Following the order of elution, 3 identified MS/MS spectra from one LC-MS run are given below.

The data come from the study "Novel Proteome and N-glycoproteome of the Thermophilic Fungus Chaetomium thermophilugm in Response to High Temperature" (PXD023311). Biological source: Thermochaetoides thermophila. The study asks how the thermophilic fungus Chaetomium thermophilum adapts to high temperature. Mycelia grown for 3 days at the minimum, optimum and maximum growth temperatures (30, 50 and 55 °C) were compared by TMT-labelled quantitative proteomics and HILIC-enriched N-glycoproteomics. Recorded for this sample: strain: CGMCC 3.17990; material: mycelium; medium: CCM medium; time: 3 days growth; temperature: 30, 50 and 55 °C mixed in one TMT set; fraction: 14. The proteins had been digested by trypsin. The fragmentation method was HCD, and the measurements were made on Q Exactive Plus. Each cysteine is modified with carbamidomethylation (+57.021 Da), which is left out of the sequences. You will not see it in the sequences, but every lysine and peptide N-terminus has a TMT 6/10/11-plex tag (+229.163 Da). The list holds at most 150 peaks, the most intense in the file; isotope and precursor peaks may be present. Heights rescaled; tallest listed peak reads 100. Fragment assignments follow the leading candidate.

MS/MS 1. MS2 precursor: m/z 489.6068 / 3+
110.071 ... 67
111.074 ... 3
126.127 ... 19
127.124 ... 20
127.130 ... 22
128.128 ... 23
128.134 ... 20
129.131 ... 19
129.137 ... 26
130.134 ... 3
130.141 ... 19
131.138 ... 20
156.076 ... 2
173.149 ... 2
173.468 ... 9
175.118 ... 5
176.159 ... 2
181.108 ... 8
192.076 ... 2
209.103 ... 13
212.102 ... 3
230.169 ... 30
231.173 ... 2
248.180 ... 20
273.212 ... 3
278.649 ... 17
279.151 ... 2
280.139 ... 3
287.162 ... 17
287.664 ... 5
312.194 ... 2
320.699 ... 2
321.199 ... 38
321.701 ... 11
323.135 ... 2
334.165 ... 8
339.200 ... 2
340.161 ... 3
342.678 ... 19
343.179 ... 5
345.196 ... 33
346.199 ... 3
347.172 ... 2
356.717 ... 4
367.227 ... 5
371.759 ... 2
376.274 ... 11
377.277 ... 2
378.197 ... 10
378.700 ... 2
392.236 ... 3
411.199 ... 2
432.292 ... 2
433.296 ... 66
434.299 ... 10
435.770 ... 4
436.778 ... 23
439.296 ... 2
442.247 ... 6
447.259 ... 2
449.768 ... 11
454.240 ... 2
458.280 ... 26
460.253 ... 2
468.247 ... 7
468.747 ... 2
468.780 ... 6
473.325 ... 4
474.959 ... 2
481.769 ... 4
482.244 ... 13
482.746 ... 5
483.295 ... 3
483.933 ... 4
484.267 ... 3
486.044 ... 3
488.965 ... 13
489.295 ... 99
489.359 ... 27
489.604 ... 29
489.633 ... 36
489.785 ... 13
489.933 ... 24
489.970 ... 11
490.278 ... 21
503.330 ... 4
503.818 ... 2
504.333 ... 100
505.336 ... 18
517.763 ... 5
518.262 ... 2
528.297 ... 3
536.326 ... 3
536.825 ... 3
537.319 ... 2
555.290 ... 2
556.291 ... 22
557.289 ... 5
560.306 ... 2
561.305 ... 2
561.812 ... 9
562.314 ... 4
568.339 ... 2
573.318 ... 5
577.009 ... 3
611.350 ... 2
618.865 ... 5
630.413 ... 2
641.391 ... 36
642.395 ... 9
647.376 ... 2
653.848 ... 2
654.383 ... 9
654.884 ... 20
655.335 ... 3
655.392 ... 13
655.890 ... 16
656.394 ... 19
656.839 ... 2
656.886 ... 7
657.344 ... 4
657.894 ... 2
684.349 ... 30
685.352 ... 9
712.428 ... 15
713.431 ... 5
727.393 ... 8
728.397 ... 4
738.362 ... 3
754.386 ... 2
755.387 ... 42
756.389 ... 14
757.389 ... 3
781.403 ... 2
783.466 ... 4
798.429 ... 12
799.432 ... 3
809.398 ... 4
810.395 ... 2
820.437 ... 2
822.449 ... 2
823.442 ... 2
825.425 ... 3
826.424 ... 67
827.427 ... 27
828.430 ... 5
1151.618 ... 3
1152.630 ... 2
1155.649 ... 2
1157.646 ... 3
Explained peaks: 376.274: y1 +K, 433.296: y2 +G, 504.333: y3 +A, 641.391: y4 +H, 321.199: y4++, 712.428: y5 +A, 356.717: y5++, 783.466: y6 +A, 392.236: y6++, 561.812: y9++ +PNQ, 345.196: b1 +D, 442.247: b2 +P, 556.291: b3 +N, 684.349: b4 +Q, 755.387: b5 +A, 826.424: b6 +A, 482.244: b7++ +H, 517.763: b8++ +A, 738.362: b5-NH3, 809.398: b6-NH3, 528.297: a3, 727.393: a5, 798.429: a6, 483.933: parent-NH3+++, 489.604: parent+++, 181.108: int. AH-CO, 209.103: int. AH, 212.102: int. PN, 280.139: int. AAH, 340.161: int. PNQ, 411.199: int. PNQA, 110.071: imm H, 230.169: whole tag, 126.127: reporter ion, 127.124: reporter ion, 127.130: reporter ion, 128.128: reporter ion, 128.134: reporter ion, 129.131: reporter ion, 129.137: reporter ion, 130.134: reporter ion, 130.141: reporter ion, 131.138: reporter ion, 111.074: imm H isotope, 231.173: whole tag isotope, 321.701: y4++ isotope, 346.199: b1 isotope, 377.277: y1 isotope, 434.299: y2 isotope, 482.746: b7++ isotope, 484.267: parent-NH3+++ isotope, 505.336: y3 isotope, 518.262: b8++ isotope, 557.289: b3 isotope, 562.314: y9++ isotope, 642.395: y4 isotope, 685.352: b4 isotope, 713.431: y5 isotope, 728.397: a5 isotope, 756.389: b5 isotope, 757.389: b5 2nd isotope, 799.432: a6 isotope, 810.395: b6-NH3 isotope, 827.427: b6 isotope, 828.430: b6 2nd isotope
Peptide: DPNQAAHAGK
Est. probability: 0.99
Competing matches: none
Monoisotopic mass: 1465.8043 Da; Share of listed intensity explained: 61%

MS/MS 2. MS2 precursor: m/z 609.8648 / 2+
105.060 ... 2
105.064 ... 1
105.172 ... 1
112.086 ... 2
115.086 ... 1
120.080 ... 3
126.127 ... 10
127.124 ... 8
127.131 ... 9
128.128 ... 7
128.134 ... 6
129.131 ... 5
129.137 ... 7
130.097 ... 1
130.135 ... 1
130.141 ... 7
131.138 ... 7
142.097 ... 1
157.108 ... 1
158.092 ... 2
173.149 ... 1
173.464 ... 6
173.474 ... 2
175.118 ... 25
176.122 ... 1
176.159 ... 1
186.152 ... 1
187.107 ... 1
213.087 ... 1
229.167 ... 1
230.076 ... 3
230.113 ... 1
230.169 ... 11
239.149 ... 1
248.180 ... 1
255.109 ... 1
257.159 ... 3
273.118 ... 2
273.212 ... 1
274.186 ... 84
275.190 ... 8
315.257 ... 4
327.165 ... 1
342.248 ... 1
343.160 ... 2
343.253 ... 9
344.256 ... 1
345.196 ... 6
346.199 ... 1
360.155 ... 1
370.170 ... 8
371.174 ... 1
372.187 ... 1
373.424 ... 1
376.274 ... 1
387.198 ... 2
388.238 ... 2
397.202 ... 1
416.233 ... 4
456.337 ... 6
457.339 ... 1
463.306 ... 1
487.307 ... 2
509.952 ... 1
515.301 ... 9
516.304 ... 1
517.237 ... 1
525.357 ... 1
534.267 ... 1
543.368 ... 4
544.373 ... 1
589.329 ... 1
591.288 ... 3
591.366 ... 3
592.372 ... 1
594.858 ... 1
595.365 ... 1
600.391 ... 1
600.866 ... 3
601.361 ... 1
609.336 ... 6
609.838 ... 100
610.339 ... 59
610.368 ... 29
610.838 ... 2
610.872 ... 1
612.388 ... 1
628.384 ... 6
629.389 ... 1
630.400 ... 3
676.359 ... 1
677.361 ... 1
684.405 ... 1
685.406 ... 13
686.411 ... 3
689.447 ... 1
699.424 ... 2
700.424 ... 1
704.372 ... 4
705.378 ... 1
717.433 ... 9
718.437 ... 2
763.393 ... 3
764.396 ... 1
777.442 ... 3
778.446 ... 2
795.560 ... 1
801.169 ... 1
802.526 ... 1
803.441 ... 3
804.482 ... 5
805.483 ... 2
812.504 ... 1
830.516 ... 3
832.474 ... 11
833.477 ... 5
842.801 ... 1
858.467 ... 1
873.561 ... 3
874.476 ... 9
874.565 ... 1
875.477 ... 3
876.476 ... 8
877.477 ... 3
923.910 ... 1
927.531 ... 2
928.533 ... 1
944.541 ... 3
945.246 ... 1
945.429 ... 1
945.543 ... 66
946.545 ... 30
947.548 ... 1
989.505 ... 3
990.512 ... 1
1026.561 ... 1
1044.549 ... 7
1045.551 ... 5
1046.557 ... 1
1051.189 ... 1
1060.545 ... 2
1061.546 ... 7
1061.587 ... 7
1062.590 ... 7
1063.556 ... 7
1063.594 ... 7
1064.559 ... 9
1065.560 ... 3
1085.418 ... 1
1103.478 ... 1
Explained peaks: 175.118: y1 +R, 274.186: y2 +V, 589.329: y5 +SID, 676.359: y6 +S, 763.393: y7 +S, 876.476: y8 +L, 343.253: b1 +L, 456.337: b2 +L, 543.368: b3 +S, 630.400: b4 +S, 717.433: b5 +S, 830.516: b6 +I, 945.543: b7 +D, 157.108: y1-H2O, 158.092: y1-NH3, 257.159: y2-NH3, 372.187: y3-NH3, 858.467: y8-H2O, 525.357: b3-H2O, 612.388: b4-H2O, 699.424: b5-H2O, 812.504: b6-H2O, 927.531: b7-H2O, 315.257: a1, 802.526: a6, 112.086: imm R-NH3, 230.169: whole tag, 126.127: reporter ion, 127.124: reporter ion, 127.131: reporter ion, 128.128: reporter ion, 128.134: reporter ion, 129.131: reporter ion, 129.137: reporter ion, 130.135: reporter ion, 130.141: reporter ion, 131.138: reporter ion, 176.122: y1 isotope, 275.190: y2 isotope, 344.256: b1 isotope, 457.339: b2 isotope, 544.373: b3 isotope, 700.424: b5-H2O isotope, 718.437: b5 isotope, 764.396: y7 isotope, 877.477: y8 isotope, 928.533: b7-H2O isotope, 946.545: b7 isotope, 947.548: b7 2nd isotope
Peptide: LLSSSIDVR
Est. probability: 0.99
Competing matches: none
Monoisotopic mass: 1217.7182 Da; Share of listed intensity explained: 46%
Apparently also in the isolation window: DAVLGFPDR (2+), giving 387.198: y3, 416.233: b2, 515.301: b3, 534.267: y4, 591.288: y5, 628.384: b4, 685.406: b5, 704.372: y6, 803.441: y7, 832.474: b6, 874.476: y8, 1044.549: b8

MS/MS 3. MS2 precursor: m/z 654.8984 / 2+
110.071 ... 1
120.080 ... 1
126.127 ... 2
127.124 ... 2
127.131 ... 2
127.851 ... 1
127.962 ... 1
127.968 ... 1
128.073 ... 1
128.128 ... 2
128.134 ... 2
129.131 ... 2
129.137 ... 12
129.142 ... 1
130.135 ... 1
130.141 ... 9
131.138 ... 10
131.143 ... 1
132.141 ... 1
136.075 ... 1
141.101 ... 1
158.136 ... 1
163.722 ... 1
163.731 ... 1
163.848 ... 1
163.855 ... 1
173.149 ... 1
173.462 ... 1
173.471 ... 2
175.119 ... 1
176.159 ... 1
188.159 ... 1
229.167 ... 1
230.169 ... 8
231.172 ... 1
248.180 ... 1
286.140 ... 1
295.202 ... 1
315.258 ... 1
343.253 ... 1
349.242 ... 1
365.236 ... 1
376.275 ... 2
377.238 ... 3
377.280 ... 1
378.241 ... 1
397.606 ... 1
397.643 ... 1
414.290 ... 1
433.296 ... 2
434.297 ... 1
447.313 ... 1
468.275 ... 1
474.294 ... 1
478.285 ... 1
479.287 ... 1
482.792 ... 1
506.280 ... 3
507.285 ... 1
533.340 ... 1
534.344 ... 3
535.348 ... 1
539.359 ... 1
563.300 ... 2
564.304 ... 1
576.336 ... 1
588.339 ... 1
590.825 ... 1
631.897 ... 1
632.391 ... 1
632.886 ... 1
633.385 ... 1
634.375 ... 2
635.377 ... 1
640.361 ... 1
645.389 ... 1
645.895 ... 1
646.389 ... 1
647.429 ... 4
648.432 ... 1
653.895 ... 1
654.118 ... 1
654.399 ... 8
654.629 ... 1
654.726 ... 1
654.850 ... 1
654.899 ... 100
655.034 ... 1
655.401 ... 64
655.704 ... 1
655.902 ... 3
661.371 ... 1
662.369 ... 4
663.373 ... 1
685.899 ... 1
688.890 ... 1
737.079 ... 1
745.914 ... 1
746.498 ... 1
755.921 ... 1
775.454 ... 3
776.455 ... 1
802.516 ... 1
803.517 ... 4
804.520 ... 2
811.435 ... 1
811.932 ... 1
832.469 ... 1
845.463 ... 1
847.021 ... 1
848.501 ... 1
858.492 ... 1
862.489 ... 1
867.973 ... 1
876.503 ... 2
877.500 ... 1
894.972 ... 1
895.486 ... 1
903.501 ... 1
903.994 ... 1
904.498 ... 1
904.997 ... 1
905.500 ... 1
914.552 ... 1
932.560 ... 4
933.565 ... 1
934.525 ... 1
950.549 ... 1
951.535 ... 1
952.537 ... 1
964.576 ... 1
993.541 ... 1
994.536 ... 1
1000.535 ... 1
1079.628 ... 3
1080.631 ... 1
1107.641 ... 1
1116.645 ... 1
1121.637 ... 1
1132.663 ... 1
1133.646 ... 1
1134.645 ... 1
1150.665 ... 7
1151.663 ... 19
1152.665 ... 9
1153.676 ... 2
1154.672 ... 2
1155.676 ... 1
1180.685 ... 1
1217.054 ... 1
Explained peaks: 376.275: y1 +K, 433.296: y2 +G, 534.344: y3 +T, 647.429: y4 +L, 746.498: y5 +V, 803.517: y6 +G, 932.560: y7 +E, 377.238: b1 +F, 506.280: b2 +E, 563.300: b3 +G, 662.369: b4 +V, 775.454: b5 +L, 876.503: b6 +T, 365.236: y5-NH3++, 914.552: y7-H2O, 858.492: b6-H2O, 349.242: a1, 478.285: a2, 634.375: a4, 848.501: a6, 645.895: parent-H2O++, 646.389: parent-NH3++, 654.899: parent++, 286.140: int. EGV, 120.080: imm F, 230.169: whole tag, 126.127: reporter ion, 127.124: reporter ion, 127.131: reporter ion, 128.128: reporter ion, 128.134: reporter ion, 129.131: reporter ion, 129.137: reporter ion, 129.142: reporter ion, 130.135: reporter ion, 130.141: reporter ion, 131.138: reporter ion, 131.143: reporter ion, 132.141: reporter ion isotope, 231.172: whole tag isotope, 377.280: y1 isotope, 378.241: b1 isotope, 434.297: y2 isotope, 479.287: a2 isotope, 507.285: b2 isotope, 535.348: y3 isotope, 564.304: b3 isotope, 635.377: a4 isotope, 648.432: y4 isotope, 655.401: parent++ isotope, 655.902: parent++ 2nd isotope, 663.373: b4 isotope, 776.455: b5 isotope, 804.520: y6 isotope, 877.500: b6 isotope, 933.565: y7 isotope
Peptide: FEGVLTGK
Est. probability: 0.99
Competing matches: none
Monoisotopic mass: 1307.7855 Da; Share of listed intensity explained: 76%